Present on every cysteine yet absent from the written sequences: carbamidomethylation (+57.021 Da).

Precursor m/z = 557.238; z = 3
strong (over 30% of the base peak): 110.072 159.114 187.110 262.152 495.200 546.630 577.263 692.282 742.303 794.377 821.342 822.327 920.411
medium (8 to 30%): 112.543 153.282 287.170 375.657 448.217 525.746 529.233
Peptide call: SVHCEHVEDEGESR
Certainty: 99%
Lower-ranked matches: none found
Elemental formula: C65H100N22O28S
Monoisotopic mass: 1668.6798 Da
Intensity explained: 72%
Protein match: Acetyl-CoA carboxylase 1 (ACACA, Q13085)
Residues: 1766-1779
Observed mass: 1668.692 Da
Specificity: one end was not made by the enzyme
Peaks accounted for: 262.152: y2; 448.217: y4; 577.263: y5; 692.282: y6; 821.342: y7; 920.411: y8; 529.233: y9(2+); 742.303: y12(2+); 187.110: b2; 375.657: b6(2+); 159.114: a2; 110.072: Imm-H

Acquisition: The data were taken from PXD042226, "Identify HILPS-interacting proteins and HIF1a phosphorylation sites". Material from Homo sapiens was analysed. The study investigates how the hypoxia-induced long non-coding RNA HILPS promotes cell survival under hypoxia. Proteins bound to biotinylated sense HILPS RNA were compared with an antisense RNA control by pull-down and mass spectrometry. In a separate experiment, in vitro kinase reactions of recombinant GST-HIF1a with active PLK1 (T210D) or kinase-dead PLK1 (K82R) were analysed to map HIF1a phosphorylation sites. Recorded for this sample: material: RNA pull-down eluate; treatment: bait: biotinylated antisense HILPS RNA (control). The proteins were cleaved with trypsin. Mass spectrometer: Q Exactive. Fragmentation method: HCD.